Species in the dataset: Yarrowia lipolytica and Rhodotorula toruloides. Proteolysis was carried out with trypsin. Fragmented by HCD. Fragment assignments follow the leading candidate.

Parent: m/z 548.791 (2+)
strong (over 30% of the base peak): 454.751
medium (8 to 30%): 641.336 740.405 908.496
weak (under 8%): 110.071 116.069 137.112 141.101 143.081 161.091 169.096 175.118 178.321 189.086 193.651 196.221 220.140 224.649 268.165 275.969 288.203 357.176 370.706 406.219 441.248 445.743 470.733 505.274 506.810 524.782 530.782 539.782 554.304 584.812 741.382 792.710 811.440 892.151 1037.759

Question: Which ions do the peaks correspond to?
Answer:
110.071 → Imm-H
141.101 → internal PA-CO
161.091 → a2
169.096 → internal PA
175.118 → y1
189.086 → b2
268.165 → internal PAV
288.203 → y2
357.176 → b4
370.706 → y6++
406.219 → y7++
445.743 → y8-H2O++
454.751 → y8++
505.274 → y9++
539.782 → p-H2O++
554.304 → y4
641.336 → y5
740.405 → y6
811.440 → y7
908.496 → y8

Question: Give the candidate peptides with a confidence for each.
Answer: STPAVSHEIR (confidence 0.99)